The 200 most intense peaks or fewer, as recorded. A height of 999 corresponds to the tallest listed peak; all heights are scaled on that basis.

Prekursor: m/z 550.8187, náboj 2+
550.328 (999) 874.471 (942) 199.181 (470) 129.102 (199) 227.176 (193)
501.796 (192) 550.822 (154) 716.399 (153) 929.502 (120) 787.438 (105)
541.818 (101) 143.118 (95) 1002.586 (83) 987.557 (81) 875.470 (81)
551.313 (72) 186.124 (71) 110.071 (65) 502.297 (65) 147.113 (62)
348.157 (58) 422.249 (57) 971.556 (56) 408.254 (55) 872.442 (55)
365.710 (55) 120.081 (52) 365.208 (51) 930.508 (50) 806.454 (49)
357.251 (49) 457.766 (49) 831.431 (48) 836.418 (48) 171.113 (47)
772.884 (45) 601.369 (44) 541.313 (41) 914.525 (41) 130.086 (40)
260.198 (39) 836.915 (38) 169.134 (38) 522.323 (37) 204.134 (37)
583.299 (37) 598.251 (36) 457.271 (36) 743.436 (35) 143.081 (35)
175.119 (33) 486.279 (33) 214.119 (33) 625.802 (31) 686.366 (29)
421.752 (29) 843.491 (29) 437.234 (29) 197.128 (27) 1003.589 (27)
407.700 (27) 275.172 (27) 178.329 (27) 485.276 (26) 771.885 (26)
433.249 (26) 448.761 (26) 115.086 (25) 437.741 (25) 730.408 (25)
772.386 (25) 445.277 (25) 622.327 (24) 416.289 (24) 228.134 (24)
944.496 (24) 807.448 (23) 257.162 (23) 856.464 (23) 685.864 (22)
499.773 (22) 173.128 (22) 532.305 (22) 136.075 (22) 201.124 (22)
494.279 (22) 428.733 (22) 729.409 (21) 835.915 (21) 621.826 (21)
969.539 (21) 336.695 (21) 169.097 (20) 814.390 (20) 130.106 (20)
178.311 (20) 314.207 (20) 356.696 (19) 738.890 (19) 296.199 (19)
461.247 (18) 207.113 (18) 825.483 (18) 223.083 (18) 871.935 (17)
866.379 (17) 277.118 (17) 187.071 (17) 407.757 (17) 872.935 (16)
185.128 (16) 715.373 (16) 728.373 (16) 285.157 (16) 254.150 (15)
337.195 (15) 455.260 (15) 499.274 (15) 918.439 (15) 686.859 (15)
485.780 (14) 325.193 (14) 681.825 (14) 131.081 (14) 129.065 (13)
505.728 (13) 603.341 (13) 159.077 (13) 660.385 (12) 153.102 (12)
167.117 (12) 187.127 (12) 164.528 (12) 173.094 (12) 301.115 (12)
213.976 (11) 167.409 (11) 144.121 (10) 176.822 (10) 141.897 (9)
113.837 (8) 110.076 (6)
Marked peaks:
mz,ion
147.11,y1+ +K
260.20,y2+ +I
416.29,y4+ +GV
601.37,y6+ +NA
716.40,y7+ +D
787.44,y8+ +A
874.47,y9+ +S
987.56,y10+ +L
494.28,y10++
227.18,b2+ +LL
314.21,b3+ +S
129.10,y1-H2O+
130.09,y1-NH3+
856.46,y9-H2O+
428.73,y9-H2O++
969.54,y10-H2O+
485.28,y10-H2O++
296.20,b3-H2O+
199.18,a2+
541.82,precursor-H2O++
550.82,precursor++
129.07,int AG
131.08,int SA-CO
159.08,int SA
173.13,int LS-CO
187.07,int AD
201.12,int LS
228.13,int AGV
301.12,int ADN
130.11,y1-H2O+ isotope
485.78,y10-H2O++ isotope
875.47,y9+ isotope
Best hit: LLSADNAGVIK
Est. probability: 0.99
Theoretical neutral mass: 1099.6237 Da | Error: -0.8 ppm | Matched intensity: 40% | Cleavages seen: 8 of 10 | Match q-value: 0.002 | Termini: one end was not made by the enzyme | Order taken from the database: N6-A7, G8-V9

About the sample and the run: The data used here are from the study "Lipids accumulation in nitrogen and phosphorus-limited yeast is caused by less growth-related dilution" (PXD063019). Species in the dataset: Yarrowia lipolytica and Rhodotorula toruloides. The sample: strain: IFO0880; material: cells; method: label-free data-dependent acquisition, Orbitrap Fusion Lumos. Enzymatic digestion was performed using trypsin. The experiment used HCD for fragmentation.